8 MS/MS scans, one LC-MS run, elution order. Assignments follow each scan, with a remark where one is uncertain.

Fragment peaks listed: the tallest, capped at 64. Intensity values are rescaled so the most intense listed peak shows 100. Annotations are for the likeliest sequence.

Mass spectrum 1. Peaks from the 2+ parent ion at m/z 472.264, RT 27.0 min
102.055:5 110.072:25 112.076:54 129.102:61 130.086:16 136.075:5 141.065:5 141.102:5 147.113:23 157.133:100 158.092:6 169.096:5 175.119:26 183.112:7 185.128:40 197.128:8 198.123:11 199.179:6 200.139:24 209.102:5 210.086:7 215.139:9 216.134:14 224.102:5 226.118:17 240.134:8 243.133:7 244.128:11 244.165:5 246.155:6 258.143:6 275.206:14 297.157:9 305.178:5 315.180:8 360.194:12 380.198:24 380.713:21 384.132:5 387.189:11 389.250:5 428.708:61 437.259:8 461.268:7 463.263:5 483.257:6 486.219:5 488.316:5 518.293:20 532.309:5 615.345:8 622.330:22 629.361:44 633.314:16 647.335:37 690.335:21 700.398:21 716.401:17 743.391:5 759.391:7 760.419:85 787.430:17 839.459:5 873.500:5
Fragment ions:
| m/z | ion |
|---|---|
| 129.102 | a1 |
| 629.361 | y7 |
| 147.113 | y1 |
| 700.398 | y8 |
| 787.430 | y9 |
| 226.118 | b2-H2O |
| 130.086 | y1-NH3 |
| 216.134 | a2 |
| 244.128 | b2 |
| 297.157 | b3-H2O |
| 315.180 | y7^2 |
| 240.134 | APA internal |
| 461.268 | y5 |
| 258.143 | y6-NH3^2 |
| 483.257 | b5 |
| 463.263 | parent-H2O^2 |
| 532.309 | y6 |
Candidates:
  K(fo)SAPATGGVK: likely
  (fo)-KSAPATGGVK: unlikely
Localization is not certain.

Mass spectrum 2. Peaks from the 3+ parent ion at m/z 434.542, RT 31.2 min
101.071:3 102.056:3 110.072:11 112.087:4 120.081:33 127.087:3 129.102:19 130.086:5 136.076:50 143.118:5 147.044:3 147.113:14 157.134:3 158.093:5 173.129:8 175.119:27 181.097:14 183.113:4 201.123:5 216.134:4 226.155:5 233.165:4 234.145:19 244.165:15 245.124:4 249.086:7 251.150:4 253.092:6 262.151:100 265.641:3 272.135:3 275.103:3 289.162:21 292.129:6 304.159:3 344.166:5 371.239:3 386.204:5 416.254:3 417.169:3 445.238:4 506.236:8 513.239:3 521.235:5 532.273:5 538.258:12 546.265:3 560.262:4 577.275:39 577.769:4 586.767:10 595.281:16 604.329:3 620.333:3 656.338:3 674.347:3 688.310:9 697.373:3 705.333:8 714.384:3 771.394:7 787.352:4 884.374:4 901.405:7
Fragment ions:
| m/z | ion |
|---|---|
| 120.081 | F immonium |
| 129.102 | y1-H2O |
| 244.165 | y2 |
| 147.113 | y1 |
| 110.072 | H immonium |
| 532.273 | y5 |
| 226.155 | y2-H2O |
| 130.086 | y1-NH3 |
| 521.235 | y9^2 |
| 445.238 | y4 |
| 233.165 | a2 |
| 577.769 | y10^2 |
| 101.071 | Q immonium |
| 513.239 | b4 |
Candidates:
  FIHDQT(fo)SSNPK: possible
  FIHDQTS(fo)SNPK: unlikely
Localization is not certain.

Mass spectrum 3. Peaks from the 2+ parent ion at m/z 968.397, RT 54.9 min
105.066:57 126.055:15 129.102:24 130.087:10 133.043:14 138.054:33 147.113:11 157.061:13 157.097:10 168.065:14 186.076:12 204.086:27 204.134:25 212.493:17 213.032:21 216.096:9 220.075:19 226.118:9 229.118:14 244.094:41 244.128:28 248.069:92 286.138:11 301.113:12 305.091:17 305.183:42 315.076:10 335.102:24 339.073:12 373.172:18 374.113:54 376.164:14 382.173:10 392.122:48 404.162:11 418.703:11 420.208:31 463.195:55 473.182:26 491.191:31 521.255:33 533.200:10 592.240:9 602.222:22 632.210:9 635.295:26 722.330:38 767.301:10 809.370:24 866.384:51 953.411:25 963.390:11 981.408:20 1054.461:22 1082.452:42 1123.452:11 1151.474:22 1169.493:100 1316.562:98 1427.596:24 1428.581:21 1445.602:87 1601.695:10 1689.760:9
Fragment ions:
| m/z | ion |
|---|---|
| 1169.493 | y12 |
| 1316.562 | y13 |
| 248.069 | b2 |
| 1445.602 | y14 |
| 463.195 | a5 |
| 374.113 | b4-H2O |
| 866.384 | y9 |
| 392.122 | b4 |
| 1082.452 | y11 |
| 305.183 | y3 |
| 722.330 | y7 |
| 521.255 | y5 |
| 491.191 | b5 |
| 420.208 | y4 |
| 244.128 | SGV internal |
| 473.182 | b5-H2O |
| 635.295 | y6 |
| 204.134 | y2 |
| 335.102 | b3 |
| 1427.596 | y14-H2O |
| 129.102 | y1-H2O |
| 809.370 | y8 |
| 602.222 | b6-H2O |
| 1151.474 | y12-H2O |
| 1428.581 | y14-NH3 |
| 981.408 | y10 |
| 220.075 | a2 |
| 373.172 | SGVE internal |
| 305.091 | C(cam)SG internal |
| 229.118 | VE internal |
| 133.043 | C(cam) immonium |
| 286.138 | GVE internal |
| 147.113 | y1 |
| 963.390 | y10-H2O |
| 404.162 | C(cam)SGV internal |
| 157.097 | GV internal |
| 130.087 | y1-NH3 |
| 767.301 | b7 |
| 1601.695 | y16 |
| 226.118 | SGV-H2O internal |
| 216.096 | NT internal |
Candidates:
  SC(cam)SGVEFSTS(fo)GSSNTDTGK: possible
  SC(cam)SGVEFS(fo)TSGSSNTDTGK: unlikely
  SC(cam)SGVEFST(fo)SGSSNTDTGK: unlikely
Localization is not certain.

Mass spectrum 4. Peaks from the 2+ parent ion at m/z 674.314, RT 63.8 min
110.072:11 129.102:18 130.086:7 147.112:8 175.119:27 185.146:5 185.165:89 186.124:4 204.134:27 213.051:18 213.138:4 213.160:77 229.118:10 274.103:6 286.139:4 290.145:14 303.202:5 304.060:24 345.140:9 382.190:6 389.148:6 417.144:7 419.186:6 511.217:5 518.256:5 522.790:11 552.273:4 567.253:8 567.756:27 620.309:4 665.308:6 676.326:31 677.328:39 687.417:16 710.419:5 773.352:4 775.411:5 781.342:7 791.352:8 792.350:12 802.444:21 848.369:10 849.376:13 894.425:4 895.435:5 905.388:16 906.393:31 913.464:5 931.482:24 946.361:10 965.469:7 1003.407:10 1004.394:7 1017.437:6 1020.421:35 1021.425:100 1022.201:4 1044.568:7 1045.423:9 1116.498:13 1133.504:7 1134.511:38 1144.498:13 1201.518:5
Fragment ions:
| m/z | ion |
|---|---|
| 204.134 | y2 |
| 304.060 | b2 |
| 931.482 | y8 |
| 802.444 | y7 |
| 129.102 | y1-H2O |
| 687.417 | y6 |
| 1116.498 | a9 |
| 1144.498 | b9 |
| 522.790 | y9^2 |
| 946.361 | b7 |
| 1045.423 | b8 |
| 147.112 | y1 |
| 1044.568 | y9 |
| 417.144 | b3 |
| 130.086 | y1-NH3 |
| 1017.437 | a8 |
| 665.308 | parent-H2O^2 |
| 389.148 | a3 |
| 913.464 | y8-H2O |
| 303.202 | y3 |
| 1201.518 | b10 |
| 186.124 | y2-H2O |
Candidates:
  (fo)-C(cam)DLEDERVVGK: likely

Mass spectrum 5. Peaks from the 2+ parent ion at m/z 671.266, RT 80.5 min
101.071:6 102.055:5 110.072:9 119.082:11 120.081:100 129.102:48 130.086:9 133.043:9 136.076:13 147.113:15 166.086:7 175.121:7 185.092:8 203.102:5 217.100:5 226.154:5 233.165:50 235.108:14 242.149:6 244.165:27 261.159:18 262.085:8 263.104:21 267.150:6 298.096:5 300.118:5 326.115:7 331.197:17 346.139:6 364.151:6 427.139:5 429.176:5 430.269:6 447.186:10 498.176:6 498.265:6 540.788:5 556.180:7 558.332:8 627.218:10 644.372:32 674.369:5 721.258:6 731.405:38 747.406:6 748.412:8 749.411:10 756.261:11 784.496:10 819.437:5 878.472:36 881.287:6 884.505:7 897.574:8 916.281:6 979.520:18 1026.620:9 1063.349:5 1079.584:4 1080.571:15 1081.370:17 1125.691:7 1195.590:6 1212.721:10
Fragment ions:
| m/z | ion |
|---|---|
| 120.081 | F immonium |
| 233.165 | a2 |
| 261.159 | b2 |
| 1081.370 | y8 |
| 110.072 | H immonium |
| 133.043 | C(cam) immonium |
| 166.086 | y1 |
| 556.180 | EC(cam)HE internal |
| 326.115 | y2 |
| 881.287 | y6 |
| 721.258 | y5 |
| 498.176 | AEC(cam)H internal |
| 427.139 | EC(cam)H internal |
| 102.055 | E immonium |
| 1063.349 | y8-H2O |
Candidates:
  LFAEC(cam)HEEC(cam)F: likely

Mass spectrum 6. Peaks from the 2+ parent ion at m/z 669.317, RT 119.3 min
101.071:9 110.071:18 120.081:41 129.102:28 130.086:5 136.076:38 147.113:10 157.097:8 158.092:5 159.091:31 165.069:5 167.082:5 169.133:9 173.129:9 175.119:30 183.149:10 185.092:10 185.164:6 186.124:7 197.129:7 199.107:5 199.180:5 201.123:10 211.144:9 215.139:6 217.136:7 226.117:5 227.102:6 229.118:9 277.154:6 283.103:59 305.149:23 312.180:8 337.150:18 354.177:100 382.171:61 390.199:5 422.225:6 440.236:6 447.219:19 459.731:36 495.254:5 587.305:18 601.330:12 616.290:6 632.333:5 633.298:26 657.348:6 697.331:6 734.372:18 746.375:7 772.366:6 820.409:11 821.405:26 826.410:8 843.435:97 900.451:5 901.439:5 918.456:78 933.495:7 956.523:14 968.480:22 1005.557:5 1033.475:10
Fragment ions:
| m/z | ion |
|---|---|
| 918.456 | y7 |
| 120.081 | F immonium |
| 136.076 | Y immonium |
| 459.731 | y7^2 |
| 175.119 | y1 |
| 821.405 | y6 |
| 305.149 | b2 |
| 110.071 | H immonium |
| 587.305 | y4 |
| 734.372 | y5 |
| 1033.475 | y8 |
| 101.071 | Q immonium |
| 312.180 | y2 |
| 277.154 | a2 |
| 440.236 | y3 |
| 422.225 | y3-H2O |
| 900.451 | y7-H2O |
| 158.092 | y1-NH3 |
Candidates:
  (fo)-YLDPSFFQHR: probable

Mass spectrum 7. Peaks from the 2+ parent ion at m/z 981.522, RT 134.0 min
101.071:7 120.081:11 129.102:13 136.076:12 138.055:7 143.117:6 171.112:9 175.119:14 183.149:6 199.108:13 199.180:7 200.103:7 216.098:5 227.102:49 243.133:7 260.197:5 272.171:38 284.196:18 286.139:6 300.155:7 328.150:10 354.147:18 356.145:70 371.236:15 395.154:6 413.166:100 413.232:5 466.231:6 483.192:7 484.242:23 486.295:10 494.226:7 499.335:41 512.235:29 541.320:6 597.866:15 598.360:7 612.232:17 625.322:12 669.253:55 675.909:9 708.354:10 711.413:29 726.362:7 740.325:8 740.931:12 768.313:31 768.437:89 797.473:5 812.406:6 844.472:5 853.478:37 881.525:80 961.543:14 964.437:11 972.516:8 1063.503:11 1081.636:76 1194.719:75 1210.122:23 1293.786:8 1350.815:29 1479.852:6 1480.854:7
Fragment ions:
| m/z | ion |
|---|---|
| 413.166 | PEEG internal |
| 768.437 | y7 |
| 881.525 | y8 |
| 1081.636 | y10 |
| 1194.719 | y11 |
| 356.145 | PEE internal |
| 669.253 | b6 |
| 227.102 | PE internal |
| 499.335 | y4 |
| 272.171 | y2 |
| 853.478 | y16^2 |
| 1350.815 | y13 |
| 512.235 | PEEGV internal |
| 711.413 | y6 |
| 354.147 | b3 |
| 612.232 | b5 |
| 597.866 | y11^2 |
| 371.236 | y3 |
| 175.119 | y1 |
| 199.108 | PE-CO internal |
| 625.322 | PEEGVL internal |
| 1063.503 | b10-H2O |
| 964.437 | b9-H2O |
| 675.909 | y13^2 |
| 171.112 | LG internal |
| 972.516 | parent-H2O^2 |
| 1293.786 | y12 |
| 483.192 | b4 |
| 1480.854 | y14 iso1 |
| 143.117 | LG-CO internal |
| 1479.852 | y14 |
| 286.139 | EGV internal |
| 541.320 | y10^2 |
| 844.472 | y16-H2O^2 |
Candidates:
  C(pyrocam)IPEEGVLTVLGPDKVPR: likely

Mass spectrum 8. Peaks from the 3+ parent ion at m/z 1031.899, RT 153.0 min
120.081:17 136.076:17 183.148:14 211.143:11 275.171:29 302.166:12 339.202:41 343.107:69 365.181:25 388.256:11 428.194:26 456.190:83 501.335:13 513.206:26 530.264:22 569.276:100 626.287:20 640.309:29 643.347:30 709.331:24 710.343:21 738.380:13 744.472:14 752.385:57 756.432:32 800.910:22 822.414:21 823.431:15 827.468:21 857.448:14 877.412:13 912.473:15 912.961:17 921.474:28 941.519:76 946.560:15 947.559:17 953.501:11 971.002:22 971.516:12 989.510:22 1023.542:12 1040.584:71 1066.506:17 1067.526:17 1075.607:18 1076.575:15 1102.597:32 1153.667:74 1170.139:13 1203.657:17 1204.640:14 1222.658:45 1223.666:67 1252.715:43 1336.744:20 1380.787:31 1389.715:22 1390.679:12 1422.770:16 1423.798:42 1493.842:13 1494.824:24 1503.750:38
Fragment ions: none made
Candidates: no peptide assigned

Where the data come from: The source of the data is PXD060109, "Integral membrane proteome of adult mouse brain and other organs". The sample derives from Mus musculus. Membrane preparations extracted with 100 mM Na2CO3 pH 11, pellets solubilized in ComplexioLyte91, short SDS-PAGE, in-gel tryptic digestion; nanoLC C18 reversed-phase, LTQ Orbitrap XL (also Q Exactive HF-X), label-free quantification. Proteins were cut into peptides with trypsin.